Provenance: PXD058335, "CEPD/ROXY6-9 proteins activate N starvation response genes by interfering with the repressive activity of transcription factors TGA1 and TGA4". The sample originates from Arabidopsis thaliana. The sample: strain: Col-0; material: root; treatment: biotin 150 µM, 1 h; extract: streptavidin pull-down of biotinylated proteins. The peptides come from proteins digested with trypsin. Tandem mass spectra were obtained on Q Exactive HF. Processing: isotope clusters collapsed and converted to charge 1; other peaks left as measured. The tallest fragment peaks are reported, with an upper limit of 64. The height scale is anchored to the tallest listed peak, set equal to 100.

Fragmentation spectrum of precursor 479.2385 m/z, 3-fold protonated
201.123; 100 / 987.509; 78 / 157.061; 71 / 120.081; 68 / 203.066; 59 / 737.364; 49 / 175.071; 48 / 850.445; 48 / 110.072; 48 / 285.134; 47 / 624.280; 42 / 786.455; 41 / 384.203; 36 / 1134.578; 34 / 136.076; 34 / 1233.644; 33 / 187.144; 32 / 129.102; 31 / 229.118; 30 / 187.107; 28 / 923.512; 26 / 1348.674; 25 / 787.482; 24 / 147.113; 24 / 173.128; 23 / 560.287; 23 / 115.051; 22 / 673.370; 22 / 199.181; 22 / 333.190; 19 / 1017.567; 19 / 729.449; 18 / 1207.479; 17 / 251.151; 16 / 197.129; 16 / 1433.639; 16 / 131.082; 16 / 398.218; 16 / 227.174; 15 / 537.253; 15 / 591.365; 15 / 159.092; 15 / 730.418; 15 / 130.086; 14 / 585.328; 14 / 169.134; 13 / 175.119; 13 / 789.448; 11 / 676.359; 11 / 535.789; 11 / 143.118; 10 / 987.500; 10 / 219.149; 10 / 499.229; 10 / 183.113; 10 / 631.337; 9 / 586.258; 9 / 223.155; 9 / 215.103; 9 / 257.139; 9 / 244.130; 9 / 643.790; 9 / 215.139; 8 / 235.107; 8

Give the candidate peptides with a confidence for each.
SDVFHLLSGM(+15.99)WK (prob. 0.99)

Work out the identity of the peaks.
110.072	immonium H
120.081	immonium F
129.102	y1-H2O+
130.086	y1-NH3+
147.113	y1+
159.092	immonium W
175.071	a2+
203.066	b2+
333.190	y2+
384.203	int. VFH
398.218	int. FHL
499.229	int. DVFH
537.253	y4+
586.258	b5+
624.280	y5+
673.370	y6-CH4SO+
737.364	y6+
786.455	y7-CH4SO+
850.445	y7+
923.512	y8-CH4SO+
987.509	y8+
1134.578	y9+
1233.644	y10+
1348.674	y11+

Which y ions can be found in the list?
y1, y2, y4, y5, y6, y7, y8, y9, y10 and y11.